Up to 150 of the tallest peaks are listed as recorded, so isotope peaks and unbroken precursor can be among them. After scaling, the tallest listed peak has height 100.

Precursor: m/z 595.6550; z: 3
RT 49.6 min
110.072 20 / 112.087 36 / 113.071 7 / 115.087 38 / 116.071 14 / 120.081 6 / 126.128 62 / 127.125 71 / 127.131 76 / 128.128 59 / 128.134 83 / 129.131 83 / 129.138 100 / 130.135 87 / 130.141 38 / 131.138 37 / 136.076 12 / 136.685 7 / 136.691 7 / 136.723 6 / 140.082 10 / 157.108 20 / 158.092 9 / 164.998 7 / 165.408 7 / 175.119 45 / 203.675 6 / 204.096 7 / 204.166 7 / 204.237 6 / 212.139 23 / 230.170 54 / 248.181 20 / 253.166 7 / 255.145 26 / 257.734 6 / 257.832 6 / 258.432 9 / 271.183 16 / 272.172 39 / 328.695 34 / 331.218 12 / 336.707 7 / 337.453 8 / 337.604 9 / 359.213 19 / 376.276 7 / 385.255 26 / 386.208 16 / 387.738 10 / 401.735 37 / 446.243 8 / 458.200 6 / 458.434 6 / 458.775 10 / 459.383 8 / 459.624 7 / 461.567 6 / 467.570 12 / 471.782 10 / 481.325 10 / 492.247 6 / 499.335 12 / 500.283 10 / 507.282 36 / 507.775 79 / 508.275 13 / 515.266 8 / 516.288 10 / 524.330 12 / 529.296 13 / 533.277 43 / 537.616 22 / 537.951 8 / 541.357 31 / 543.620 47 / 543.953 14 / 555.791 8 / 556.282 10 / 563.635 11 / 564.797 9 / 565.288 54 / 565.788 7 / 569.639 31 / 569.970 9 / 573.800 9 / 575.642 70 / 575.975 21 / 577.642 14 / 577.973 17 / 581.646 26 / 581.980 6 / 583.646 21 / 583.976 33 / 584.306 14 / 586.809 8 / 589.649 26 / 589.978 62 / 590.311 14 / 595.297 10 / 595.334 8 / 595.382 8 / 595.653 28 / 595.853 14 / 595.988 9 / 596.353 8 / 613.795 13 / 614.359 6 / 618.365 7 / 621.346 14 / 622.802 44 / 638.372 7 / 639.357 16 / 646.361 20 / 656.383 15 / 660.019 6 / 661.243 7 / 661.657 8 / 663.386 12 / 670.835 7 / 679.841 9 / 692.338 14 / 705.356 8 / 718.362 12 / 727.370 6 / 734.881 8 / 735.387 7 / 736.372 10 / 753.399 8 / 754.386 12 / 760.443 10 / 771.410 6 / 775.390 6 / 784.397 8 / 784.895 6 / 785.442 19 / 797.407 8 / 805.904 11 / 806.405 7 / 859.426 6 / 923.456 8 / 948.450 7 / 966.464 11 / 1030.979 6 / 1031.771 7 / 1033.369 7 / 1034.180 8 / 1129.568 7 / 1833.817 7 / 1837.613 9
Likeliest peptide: [+229.1629]-ESSLRPDDDRIPR (prob. 99%)
Formula: C71[13C]4H126N23[15N]O26; Monoisotopic mass: 1783.9380 Da; Matched intensity: 61%; Bonds covered: 11 of 12; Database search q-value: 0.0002; Species: Mus musculus; Measured neutral mass: 1783.943 Da; Residues the ladder does not order: P6-D7
Marked peaks: y1 = 175.12 | y2 = 272.17 | y3 = 385.26 | y4 = 541.36 | y4++ = 271.18 | y5 = 656.38 | y5++ = 328.70 | y6 = 771.41 | y6++ = 386.21 | y8++ = 492.25 | b1 = 359.21 | b2 = 446.24 | b3 = 533.28 | b4 = 646.36 | b5++ = 401.74 | b7++ = 507.78 | b8 = 1129.57 | b8++ = 565.29 | b9++ = 622.80 | y1-H2O = 157.11 | y1-NH3 = 158.09 | y2-NH3 = 255.15 | y4-NH3 = 524.33 | y5-H2O = 638.37 | y5-NH3 = 639.36 | y6-H2O = 753.40 | y6-NH3 = 754.39 | y8-NH3 = 966.46 | y12-NH3++ = 705.36 | b3-H2O = 515.27 | b5-NH3 = 785.44 | b8-H2O++ = 556.28 | b9-H2O++ = 613.80 | b10-NH3++ = 692.34 | b12-NH3++ = 797.41 | a1 = 331.22 | a4 = 618.37 | precursor-H2O+++ = 589.65 | precursor-NH3+++ = 589.98 | precursor+++ = 595.65 | immonium R-NH3 = 112.09 | cleaved tag = 230.17 | reporter = 126.13 | reporter = 127.13 | reporter = 127.13 | reporter = 128.13 | reporter = 128.13 | reporter = 129.13 | reporter = 129.14 | reporter = 130.14 | reporter = 130.14 | reporter = 131.14 | b7++ isotope = 508.28 | b8++ isotope = 565.79 | precursor-NH3+++ isotope = 590.31 | precursor+++ isotope = 595.99

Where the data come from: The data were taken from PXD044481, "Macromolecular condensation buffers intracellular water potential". The sample comes from Mus musculus. The protease here was trypsin. Instrument = Q Exactive; fragmentation = HCD.